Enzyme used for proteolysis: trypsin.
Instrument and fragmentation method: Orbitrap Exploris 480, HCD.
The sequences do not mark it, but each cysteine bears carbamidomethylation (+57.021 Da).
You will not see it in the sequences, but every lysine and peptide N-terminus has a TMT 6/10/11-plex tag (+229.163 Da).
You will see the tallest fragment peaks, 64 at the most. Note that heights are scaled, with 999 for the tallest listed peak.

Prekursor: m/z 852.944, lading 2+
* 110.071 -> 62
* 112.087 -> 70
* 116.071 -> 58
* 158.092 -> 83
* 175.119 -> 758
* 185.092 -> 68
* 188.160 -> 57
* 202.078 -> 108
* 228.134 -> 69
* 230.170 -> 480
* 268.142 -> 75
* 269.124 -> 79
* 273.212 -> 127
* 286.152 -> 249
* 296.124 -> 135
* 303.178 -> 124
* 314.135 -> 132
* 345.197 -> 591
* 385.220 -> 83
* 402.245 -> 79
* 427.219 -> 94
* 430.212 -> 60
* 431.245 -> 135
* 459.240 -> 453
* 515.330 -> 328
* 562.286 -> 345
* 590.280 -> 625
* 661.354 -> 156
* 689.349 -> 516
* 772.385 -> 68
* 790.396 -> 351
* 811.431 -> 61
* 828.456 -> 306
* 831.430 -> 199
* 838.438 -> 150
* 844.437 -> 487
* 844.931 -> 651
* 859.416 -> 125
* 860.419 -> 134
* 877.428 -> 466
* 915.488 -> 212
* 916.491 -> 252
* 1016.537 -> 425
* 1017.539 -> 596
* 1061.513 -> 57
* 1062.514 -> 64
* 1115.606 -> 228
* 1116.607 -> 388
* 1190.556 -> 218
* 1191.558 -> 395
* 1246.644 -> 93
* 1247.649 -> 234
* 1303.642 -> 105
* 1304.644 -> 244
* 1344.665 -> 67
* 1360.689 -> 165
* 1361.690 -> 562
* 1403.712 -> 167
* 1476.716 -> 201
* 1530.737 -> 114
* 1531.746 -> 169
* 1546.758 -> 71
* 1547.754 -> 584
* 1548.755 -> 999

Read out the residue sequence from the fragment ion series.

The precursor's neutral mass is 1703.873 Da, given m/z 852.944 and charge 2+.

The y series goes from the C-terminus, and its starting value is water plus a proton (19.018):
y1 175.119: +156.101 = R
y2 303.178: +128.059 = Q
y3 402.245: +99.067 = V
y4 515.330: +113.085 = L/I
y ion 828.456: +313.126 = an open gap
y ion 915.488: +87.032 = S
y ion 1016.537: +101.049 = T
y ion 1115.606: +99.069 = V
y ion 1246.644: +131.038 = M
y ion 1360.689: +114.045 = N
Delta (MH+ - last y): 344.19 = D with the terminal +229.16

b series, read from the N-terminus, starting from a proton (1.007):
b1 345.197: +344.190 = D with the terminal +229.16
b2 459.240: +114.043 = N
b3 590.280: +131.040 = M
b4 689.349: +99.069 = V
b5 790.396: +101.047 = T
b6 877.428: +87.032 = S
b8 1061.513: +184.085 = a gap that could be P + S
b9 1190.556: +129.043 = E
b10 1303.642: +113.086 = L/I
From: last b ion; to: whole peptide (MH+ - H2O); difference: 383.23 = an open gap

Sequence with mass gaps: DNMVTS[184.085]ELVQR. Leu and Ile weigh the same, so both are written L.

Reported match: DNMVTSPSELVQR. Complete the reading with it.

184.085 Da is PS, whose residues add up to 184.085.
Its calculated mass is 1703.872 Da, and the precursor gives 1703.873.

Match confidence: 99%
Ions assigned: 175.12 -> y1; 590.28 -> b3; 345.20 -> b1; 689.35 -> b4; 844.44 -> precursor-NH3++; 230.17 -> tag ion; 877.43 -> b6; 459.24 -> b2; 1016.54 -> y9; 790.40 -> b5; 562.29 -> a3; 515.33 -> y4; 828.46 -> y7; 286.15 -> y2-NH3; 1115.61 -> y10; 1190.56 -> b9; 915.49 -> y8; 1360.69 -> y12; 661.35 -> a4; 296.12 -> int. PSE-H2O; 431.25 -> a2; 860.42 -> b6-H2O isotope; 314.14 -> int. PSE; 859.42 -> b6-H2O; 303.18 -> y2; 1303.64 -> b10; 427.22 -> int. PSEL; 1246.64 -> y11; 158.09 -> y1-NH3; 385.22 -> y3-NH3; 402.25 -> y3; 112.09 -> imm R-NH3; 228.13 -> int. VQ; 772.39 -> b5-H2O; 185.09 -> int. SP; 1062.51 -> b8 isotope; 811.43 -> y7-NH3; 1061.51 -> b8